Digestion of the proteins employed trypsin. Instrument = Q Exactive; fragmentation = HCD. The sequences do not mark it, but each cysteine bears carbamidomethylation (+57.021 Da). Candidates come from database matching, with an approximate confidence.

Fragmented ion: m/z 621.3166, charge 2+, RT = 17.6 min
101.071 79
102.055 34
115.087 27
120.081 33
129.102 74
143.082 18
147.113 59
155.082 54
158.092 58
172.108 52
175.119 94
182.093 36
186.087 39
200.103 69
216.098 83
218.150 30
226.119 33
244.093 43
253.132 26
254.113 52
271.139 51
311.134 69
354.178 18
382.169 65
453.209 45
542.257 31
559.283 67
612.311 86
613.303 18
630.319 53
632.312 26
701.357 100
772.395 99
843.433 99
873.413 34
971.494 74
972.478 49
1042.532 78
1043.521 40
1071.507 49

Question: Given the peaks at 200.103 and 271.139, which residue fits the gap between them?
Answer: They sit 71.036 apart, and that matches alanine (A) (residue mass 71.037).

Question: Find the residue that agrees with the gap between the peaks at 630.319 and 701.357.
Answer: Here the gap is 71.038, a match for alanine (A) with its residue mass of 71.037.

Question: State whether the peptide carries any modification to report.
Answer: Nope.

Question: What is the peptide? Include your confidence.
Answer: QAAGAAAAAPATDR, secure

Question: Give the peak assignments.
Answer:
y_1 175.12
y_5 559.28
y_6 630.32
y_7 701.36
y_8 772.40
y_9 843.43
y_11 971.49
y_12 1042.53
b_2 200.10
b_3 271.14
b_8 612.31
y_1-NH3 158.09
y_5-NH3 542.26
y_6-NH3 613.30
b_2-H2O 182.09
b_3-H2O 253.13
b_3-NH3 254.11
b_4-NH3 311.13
b_5-NH3 382.17
b_6-NH3 453.21
a_1 101.07
a_2 172.11
internal AA-CO 115.09
internal AA 143.08

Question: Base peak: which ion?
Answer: The annotation at m/z 701.357 is y_7, which stands for the last 7 residues (AAPATDR), charge 1+.

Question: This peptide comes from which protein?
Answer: Uncharacterized protein (D9Q98_005314, A0A9D4TP73), residues 179 to 192.

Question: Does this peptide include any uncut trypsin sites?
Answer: No site was missed.

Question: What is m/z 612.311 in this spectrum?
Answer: m/z 612.311 represents b_8, namely the first 8 residues (QAAGAAAA), charge 1+.